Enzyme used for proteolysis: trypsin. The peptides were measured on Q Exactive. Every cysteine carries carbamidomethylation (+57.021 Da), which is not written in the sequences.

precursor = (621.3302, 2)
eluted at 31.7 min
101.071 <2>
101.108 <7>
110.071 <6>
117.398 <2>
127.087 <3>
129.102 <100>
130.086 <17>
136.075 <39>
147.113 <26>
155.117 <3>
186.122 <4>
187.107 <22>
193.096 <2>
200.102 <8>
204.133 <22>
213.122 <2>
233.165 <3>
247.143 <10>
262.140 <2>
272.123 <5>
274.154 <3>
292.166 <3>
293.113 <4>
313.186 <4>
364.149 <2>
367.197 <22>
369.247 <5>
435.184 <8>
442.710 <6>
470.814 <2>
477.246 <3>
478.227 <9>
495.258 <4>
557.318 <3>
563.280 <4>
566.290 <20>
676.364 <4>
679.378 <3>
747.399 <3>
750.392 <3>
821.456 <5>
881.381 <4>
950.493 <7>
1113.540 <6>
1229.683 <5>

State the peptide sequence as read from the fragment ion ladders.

Converting the precursor at m/z 621.3302 (2+) to neutral mass gives 1240.646 Da.

Starting from water plus a proton (19.018), the y series reads from the C-terminus:
y1 147.113: +128.095 = K
y2 204.133: +57.020 = G
y3 367.197: +163.064 = Y
y4 495.258: +128.061 = Q
y5 566.290: +71.032 = A
y6 679.378: +113.088 = L/I
y8 821.456: +142.078 = possibly A + A
y9 950.493: +129.037 = E
y10 1113.540: +163.047 = Y
Last y ion to whole peptide (MH+): 128.11 = K

The b series goes from the N-terminus, and its starting value is a proton (1.007):
b2 292.166: +291.159 = tentatively K + Y, order unknown
b(n) 563.280: +271.114 = tentatively D + R, order unknown
b(n) 676.364: +113.084 = L/I
b(n) 747.399: +71.035 = A

Reading, N- to C-terminus: KYE{142.078}LAQYGK (unresolved stretches are given as masses). Mass does not tell L from I, so L stands for either.

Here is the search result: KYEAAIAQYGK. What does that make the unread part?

The gap of 142.078 is AA, calculated 142.074.
Its calculated mass is 1240.645 Da, and the precursor gives 1240.646.

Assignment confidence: near certain, 99%
Peak annotations: imm. Q = 101.071 | a(1) = 101.108 | y(1)-H2O = 129.102 | y(1)-NH3 = 130.086 | imm. Y = 136.075 | y(1) = 147.113 | y(2)-H2O = 186.122 | y(2)-NH3 = 187.107 | internal AQ = 200.102 | y(2) = 204.133 | internal EAA = 272.123 | b(2)-H2O = 274.154 | b(2) = 292.166 | internal YE = 293.113 | internal IAQ = 313.186 | internal YEA = 364.149 | y(3) = 367.197 | internal YEAA = 435.184 | y(4)-H2O = 477.246 | y(4)-NH3 = 478.227 | y(4) = 495.258 | b(5) = 563.280 | y(5) = 566.290 | b(6) = 676.364 | y(6) = 679.378 | b(7) = 747.399 | y(8) = 821.456 | y(9) = 950.493 | y(10) = 1113.540